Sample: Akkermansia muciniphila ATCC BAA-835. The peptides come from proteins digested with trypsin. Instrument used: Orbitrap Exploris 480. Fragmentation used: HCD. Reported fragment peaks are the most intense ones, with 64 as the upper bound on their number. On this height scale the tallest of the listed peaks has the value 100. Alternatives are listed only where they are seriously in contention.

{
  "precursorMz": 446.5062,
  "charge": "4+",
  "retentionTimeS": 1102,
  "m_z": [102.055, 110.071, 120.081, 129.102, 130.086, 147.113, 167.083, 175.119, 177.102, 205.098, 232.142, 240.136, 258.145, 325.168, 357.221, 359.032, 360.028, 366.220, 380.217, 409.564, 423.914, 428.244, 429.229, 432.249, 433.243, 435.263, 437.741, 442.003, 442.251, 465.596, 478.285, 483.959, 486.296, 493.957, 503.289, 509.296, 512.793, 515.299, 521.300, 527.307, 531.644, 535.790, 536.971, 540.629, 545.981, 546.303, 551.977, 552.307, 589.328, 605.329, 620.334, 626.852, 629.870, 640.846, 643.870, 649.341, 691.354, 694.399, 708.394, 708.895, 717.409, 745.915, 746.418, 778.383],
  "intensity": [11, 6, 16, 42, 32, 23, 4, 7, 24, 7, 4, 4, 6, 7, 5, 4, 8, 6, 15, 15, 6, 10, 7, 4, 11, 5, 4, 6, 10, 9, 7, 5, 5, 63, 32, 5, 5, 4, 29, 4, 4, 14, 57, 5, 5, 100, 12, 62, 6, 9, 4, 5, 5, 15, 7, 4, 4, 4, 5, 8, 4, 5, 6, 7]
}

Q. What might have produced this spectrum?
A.
1. GFELRRPVDRAPLEK: 0.99

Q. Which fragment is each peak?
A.
* 102.055 = immonium E
* 120.081 = immonium F
* 129.102 = y1-H2O
* 130.086 = y1-NH3
* 147.113 = y1
* 177.102 = a2
* 205.098 = b2
* 258.145 = y2-H2O
* 357.221 = y6++
* 380.217 = b6++
* 409.564 = b10+++
* 432.249 = y14++++
* 433.243 = b11+++
* 442.003 = precursor-H2O++++
* 442.251 = precursor-NH3++++
* 465.596 = b12+++
* 483.959 = y12+++
* 486.296 = y4
* 503.289 = b13+++
* 512.793 = y9++
* 535.790 = b9++
* 546.303 = b14+++
* 605.329 = b10-NH3++
* 640.846 = b11-NH3++
* 745.915 = b13-NH3++
* 746.418 = b13-NH3++ iso1